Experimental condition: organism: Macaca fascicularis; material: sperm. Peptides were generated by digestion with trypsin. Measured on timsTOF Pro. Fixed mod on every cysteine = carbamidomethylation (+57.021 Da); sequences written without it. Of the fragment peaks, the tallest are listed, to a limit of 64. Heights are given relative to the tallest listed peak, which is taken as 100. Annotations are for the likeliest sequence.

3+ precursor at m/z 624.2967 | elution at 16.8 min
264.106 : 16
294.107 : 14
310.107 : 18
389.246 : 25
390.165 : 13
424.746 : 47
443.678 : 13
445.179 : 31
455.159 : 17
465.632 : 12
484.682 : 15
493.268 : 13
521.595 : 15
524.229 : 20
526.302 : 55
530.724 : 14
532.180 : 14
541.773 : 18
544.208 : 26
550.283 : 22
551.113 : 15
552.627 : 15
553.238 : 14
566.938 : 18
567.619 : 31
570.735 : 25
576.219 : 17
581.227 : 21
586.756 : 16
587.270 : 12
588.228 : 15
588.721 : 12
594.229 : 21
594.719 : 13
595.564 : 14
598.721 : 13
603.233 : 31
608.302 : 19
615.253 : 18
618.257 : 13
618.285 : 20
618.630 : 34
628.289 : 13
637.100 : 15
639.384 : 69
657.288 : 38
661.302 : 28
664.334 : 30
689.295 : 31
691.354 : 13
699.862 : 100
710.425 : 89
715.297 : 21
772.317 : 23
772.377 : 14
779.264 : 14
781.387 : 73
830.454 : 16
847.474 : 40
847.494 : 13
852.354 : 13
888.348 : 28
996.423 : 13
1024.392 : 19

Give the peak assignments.
389.246 -> y3, 526.302 -> y4, 639.384 -> y5, 710.425 -> y6, 847.474 -> y7, 550.283 -> y9^2+, 664.334 -> y11^2+, 699.862 -> y12^2+, 781.387 -> y13^2+, 310.107 -> b3, 544.208 -> b5, 657.288 -> b6, 772.317 -> b7, 1024.392 -> b9, 581.227 -> b10^2+, 830.454 -> y7-NH3, 541.773 -> y9-NH3^2+, 691.354 -> y12-NH3^2+, 772.377 -> y13-H2O^2+, 455.159 -> b4-H2O, 618.285 -> p-H2O^3+, 618.630 -> p-NH3^3+

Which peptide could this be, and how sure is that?
GDHYALDDHHALHLTR
Certainty: very high